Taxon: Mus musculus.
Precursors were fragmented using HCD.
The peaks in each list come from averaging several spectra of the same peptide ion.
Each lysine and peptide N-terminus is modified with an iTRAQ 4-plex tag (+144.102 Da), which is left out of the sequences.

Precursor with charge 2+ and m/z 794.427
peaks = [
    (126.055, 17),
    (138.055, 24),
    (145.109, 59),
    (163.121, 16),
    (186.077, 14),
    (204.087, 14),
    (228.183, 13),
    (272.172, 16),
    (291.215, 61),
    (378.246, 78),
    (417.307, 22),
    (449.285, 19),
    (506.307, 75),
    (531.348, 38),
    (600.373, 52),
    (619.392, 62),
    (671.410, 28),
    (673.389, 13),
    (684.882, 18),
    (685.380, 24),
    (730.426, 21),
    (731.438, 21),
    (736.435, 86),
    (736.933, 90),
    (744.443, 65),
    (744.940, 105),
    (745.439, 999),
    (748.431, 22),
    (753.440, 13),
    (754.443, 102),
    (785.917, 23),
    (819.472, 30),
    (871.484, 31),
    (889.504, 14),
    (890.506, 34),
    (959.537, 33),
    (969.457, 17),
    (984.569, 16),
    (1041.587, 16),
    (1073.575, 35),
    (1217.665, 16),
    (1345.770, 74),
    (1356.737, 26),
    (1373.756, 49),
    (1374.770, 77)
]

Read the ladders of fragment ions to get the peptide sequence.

For precursor m/z 794.427 and charge 2+: neutral mass 1586.839 Da.

Series: y; read from: C-terminus; start: water plus a proton (19.018):
y1 291.215: +272.197 = K(+144.10)
y2 378.246: +87.031 = S
y3 449.285: +71.039 = A
y4 506.307: +57.022 = G
y5 619.392: +113.085 = L/I
y6 748.431: +129.039 = E
y7 819.472: +71.041 = A
y8 890.506: +71.034 = A
From the final y ion to the full peptide (MH+): 697.34 = residues left unassigned

b series from the N-terminal end, starting value H+ (1.007):
b1 417.307: +416.300 = K(+144.10) with the terminal +144.10
b2 531.348: +114.041 = N
b? 969.457: +438.109 = residues left unassigned

Between the cleavages of b 531.348 and y 890.506, by the precursor mass: 167.00 = S(+79.97)

Match: KNS(+79.97)AAELGASK, calculated mass 1586.839 Da. The ladders do not distinguish L from I.

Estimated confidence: 99%
Fragment assignments: y1 at 291.215 | y2 at 378.246 | y3 at 449.285 | y4 at 506.307 | y5 at 619.392 | y6 at 748.431 | y7 at 819.472 | y8 at 890.506 | b1 at 417.307 | b2 at 531.348 | b6 at 969.457 | y6-H2O at 730.426 | y9-H3PO4 at 959.537 | y10-H3PO4 at 1073.575 | b3-H3PO4 at 600.373 | b4-H3PO4 at 671.410 | b6-H3PO4 at 871.484 | b7-H3PO4 at 984.569 | b8-H3PO4 at 1041.587 | p-H3PO4²⁺ at 745.439 | p-NH3²⁺ at 785.917 | whole tag at 145.109